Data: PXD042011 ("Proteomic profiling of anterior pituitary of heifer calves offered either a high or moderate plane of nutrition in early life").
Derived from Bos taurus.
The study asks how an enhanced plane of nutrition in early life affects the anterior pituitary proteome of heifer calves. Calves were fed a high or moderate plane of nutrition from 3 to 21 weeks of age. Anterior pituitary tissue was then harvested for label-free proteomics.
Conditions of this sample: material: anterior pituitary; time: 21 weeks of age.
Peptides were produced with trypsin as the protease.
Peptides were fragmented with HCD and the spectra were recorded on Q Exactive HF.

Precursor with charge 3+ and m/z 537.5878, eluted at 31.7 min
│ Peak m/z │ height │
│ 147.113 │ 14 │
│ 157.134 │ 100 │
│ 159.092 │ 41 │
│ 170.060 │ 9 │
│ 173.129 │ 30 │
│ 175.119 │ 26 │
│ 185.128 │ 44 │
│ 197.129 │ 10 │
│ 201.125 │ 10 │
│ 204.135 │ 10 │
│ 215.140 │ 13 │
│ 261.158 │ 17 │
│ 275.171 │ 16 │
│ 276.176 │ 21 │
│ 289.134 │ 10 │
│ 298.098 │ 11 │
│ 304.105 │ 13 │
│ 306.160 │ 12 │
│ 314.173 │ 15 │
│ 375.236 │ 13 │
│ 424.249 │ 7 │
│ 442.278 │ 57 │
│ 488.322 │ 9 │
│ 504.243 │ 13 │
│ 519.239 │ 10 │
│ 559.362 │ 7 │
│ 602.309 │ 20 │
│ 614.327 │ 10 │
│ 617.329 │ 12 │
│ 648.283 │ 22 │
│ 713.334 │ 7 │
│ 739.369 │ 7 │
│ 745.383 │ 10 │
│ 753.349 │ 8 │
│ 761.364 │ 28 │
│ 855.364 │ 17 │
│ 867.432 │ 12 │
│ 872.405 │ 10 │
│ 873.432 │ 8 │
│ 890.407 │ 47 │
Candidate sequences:
1. WFC(+57.02)HIQHC(+57.02)PGIR, strong
Modifications: carbamidomethylation on C3 and carbamidomethylation on C8
Elemental formula: C72H103N23O16S2
Precursor error: +1.3 ppm
Matched intensity: 26%
Bond coverage: 5 of 11
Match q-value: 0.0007
From protein: Eukaryotic translation elongation factor 1 epsilon-1 (EEF1E1, Q3SZ15)
Position in protein: 145-156
Organism: Bos taurus
Observed mass: 1609.742 Da
Assignments:
159.092: imm(W)
175.119: y1
306.160: a2
442.278: y4
602.309: y5
739.369: y6
855.364: b6-NH3
867.432: y7
Likely interfering peptide: AIEIEEENK/2 at m/z 537.77, with y1 147.113, b2 185.128, y2 261.158, b3 314.173, y4 519.239, y5 648.283, y6 761.364, y7 890.407